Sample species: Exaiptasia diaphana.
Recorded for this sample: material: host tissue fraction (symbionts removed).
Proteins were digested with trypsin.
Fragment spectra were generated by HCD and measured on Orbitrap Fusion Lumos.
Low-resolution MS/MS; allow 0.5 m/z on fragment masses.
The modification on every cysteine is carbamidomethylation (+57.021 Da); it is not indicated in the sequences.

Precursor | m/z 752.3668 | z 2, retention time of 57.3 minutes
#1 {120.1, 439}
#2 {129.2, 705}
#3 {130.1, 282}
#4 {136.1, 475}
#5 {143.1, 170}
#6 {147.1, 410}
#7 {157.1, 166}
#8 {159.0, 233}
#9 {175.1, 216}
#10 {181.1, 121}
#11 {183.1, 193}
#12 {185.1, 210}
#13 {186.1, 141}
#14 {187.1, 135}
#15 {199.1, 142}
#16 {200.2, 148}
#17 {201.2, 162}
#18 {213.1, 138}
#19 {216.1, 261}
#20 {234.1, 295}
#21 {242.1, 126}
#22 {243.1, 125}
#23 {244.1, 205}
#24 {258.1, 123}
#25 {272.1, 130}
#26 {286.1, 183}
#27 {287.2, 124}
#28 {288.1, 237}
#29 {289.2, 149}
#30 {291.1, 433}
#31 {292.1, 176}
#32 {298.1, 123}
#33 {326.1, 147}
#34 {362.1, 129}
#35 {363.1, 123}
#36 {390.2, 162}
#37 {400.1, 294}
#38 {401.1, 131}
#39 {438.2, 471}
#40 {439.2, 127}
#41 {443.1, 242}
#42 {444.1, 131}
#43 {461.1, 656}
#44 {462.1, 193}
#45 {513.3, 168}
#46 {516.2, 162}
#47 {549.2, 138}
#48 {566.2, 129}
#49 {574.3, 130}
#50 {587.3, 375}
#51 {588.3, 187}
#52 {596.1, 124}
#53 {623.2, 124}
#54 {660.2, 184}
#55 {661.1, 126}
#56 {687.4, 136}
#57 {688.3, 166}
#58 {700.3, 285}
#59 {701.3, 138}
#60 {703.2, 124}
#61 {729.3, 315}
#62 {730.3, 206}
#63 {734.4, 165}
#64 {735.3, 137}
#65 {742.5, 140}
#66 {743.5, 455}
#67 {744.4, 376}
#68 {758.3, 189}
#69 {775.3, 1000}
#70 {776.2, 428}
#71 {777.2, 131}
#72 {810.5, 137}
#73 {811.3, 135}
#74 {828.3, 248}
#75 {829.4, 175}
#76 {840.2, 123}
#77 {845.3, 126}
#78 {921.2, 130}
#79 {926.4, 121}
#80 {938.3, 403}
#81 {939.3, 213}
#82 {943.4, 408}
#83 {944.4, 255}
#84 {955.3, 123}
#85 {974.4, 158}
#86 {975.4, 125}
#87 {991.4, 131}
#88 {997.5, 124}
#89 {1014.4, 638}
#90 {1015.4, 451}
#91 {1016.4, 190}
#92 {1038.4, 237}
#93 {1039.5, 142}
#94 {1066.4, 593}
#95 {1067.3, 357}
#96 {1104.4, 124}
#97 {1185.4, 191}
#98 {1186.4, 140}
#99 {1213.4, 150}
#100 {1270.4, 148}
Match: RQDLFDYQFGSK (prob. 0.99)
Precursor mass error: +2.4 ppm; Intensity explained: 40%; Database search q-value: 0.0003; Observed mass: 1502.719 Da; Order taken from the database: R1-D3
Fragment ions: {"imm(F)": 120.1, "a1": 129.2, "imm(Y)": 136.1, "y1": 147.1, "y2-18": 216.1, "y2": 234.1, "y3": 291.1, "b3": 400.1, "y4": 438.2, "y4 M+1": 439.2, "b4": 513.3, "y5-17": 549.2, "y5": 566.2, "b5": 660.2, "y6": 729.3, "precursor-18^2": 743.5, "b6-17": 758.3, "b6": 775.3, "b6 M+1": 776.2, "b7": 938.3, "b7 M+1": 939.3, "y8": 991.4, "b8": 1066.4, "b8 M+1": 1067.3, "y9": 1104.4, "b9": 1213.4, "b10": 1270.4}